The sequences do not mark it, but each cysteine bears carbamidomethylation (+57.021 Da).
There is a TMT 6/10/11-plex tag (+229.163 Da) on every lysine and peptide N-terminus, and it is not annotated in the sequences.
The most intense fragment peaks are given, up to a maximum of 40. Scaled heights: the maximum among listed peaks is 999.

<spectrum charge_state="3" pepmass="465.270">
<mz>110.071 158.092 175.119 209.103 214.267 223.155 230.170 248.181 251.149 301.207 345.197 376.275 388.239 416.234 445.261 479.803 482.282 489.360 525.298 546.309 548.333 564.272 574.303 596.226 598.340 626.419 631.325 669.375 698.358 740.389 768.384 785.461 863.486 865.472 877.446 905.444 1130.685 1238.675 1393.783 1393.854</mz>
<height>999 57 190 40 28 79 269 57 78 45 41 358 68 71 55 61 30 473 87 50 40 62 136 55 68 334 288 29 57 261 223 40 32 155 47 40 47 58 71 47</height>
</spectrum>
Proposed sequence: ASGEGHHLK, 99%
PTMs: only the fixed ones
Calculated mass: 1392.7879 Da
Bonds covered: 8 of 8
Observed mass: 1392.788 Da
Stretches of unproven order: none
Peak annotations:
  110.071 immonium H
  489.360 y2
  376.275 y1
  626.419 y3
  631.325 b5
  230.170 intact tag
  740.389 a6
  768.384 b6
  574.303 b4
  223.155 internal HL-28
  251.149 internal HL
  388.239 b2
  445.261 b3
  546.309 a4
  877.446 a7
  301.207 b1
  905.444 b7

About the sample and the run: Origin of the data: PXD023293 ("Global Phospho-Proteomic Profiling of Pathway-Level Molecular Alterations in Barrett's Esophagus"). This sample is of Homo sapiens origin. Recorded for this sample: material: esophageal biopsy; multiplexed: Barrett's esophagus, paired adjacent normal and non-Barrett's control biopsies. Protease used: trypsin. Mass spectrometer: Q Exactive HF-X. Where isotope peaks gave a fragment's charge, it was converted to its singly charged m/z.